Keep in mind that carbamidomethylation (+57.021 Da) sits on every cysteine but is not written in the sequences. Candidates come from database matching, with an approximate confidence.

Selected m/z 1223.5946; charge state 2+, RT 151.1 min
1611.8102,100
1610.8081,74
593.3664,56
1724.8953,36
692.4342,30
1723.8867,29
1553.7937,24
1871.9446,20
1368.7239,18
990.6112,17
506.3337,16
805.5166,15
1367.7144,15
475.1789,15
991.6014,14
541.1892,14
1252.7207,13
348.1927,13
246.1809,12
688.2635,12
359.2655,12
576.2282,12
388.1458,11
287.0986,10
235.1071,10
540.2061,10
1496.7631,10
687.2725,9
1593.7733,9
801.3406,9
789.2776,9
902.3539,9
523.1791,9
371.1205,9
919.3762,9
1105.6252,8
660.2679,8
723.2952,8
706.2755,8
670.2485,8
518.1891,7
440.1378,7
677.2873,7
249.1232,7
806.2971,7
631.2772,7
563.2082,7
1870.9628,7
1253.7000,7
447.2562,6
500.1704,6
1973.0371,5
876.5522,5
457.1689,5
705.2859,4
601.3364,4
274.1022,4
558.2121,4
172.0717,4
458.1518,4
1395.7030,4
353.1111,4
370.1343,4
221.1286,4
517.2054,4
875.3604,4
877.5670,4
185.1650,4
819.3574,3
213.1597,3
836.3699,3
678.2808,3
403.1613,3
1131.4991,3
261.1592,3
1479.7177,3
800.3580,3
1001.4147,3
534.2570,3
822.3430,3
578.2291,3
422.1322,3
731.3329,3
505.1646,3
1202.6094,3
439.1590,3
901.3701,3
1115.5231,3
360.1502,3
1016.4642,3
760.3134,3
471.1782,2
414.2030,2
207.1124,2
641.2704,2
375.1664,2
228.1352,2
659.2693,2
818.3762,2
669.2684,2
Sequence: STNGDTFLGGEDFDNALVSFLVK
P(correct): 99%
PTMs: none
Elemental formula: C109H164N26O38
Monoisotopic mass: 2445.1700 Da
Matched intensity: 65%
Bonds covered: 16 of 22
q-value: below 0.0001
Precursor neutral mass: 2445.175 Da
Peak identities:
- int. NG, 172.0717
- int. LV-CO, 185.1650
- int. SF-CO, 207.1124
- int. LV, 213.1597
- int. TF-CO, 221.1286
- int. LGG, 228.1352
- int. SF, 235.1071
- y2, 246.1809
- int. TF, 249.1232
- int. FL, 261.1592
- int. GDT, 274.1022
- int. NGD, 287.0986
- int. SFL, 348.1927
- y3, 359.2655
- b4, 360.1502
- int. TNGD, 388.1458
- b5-H2O, 457.1689
- b5-NH3, 458.1518
- b5, 475.1789
- y4, 506.3337
- b6-H2O, 558.2121
- b6, 576.2282
- y5, 593.3664
- y6, 692.4342
- b7-H2O, 705.2859
- b7-NH3, 706.2755
- b7, 723.2952
- y7, 805.5166
- b8-H2O, 818.3762
- b8-NH3, 819.3574
- b8, 836.3699
- y8, 876.5522
- y10, 1105.6252
- y12, 1367.7144
- y12 isotope, 1368.7239
- y13, 1496.7631
- y14, 1553.7937
- y15-NH3, 1593.7733
- y15, 1610.8081
- y15 isotope, 1611.8102
- y16, 1723.8867
- y16 isotope, 1724.8953
- y17, 1870.9628

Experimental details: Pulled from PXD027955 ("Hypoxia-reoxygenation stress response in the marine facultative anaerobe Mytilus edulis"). The analysed material came from Mytilus edulis. Sample conditions: material: digestive gland mitochondria; extract: phosphoprotein enrichment; treatment: hypoxia-reoxygenation (10 min anoxia, 15 min reoxygenation). The sample was digested using trypsin. Run on Q Exactive.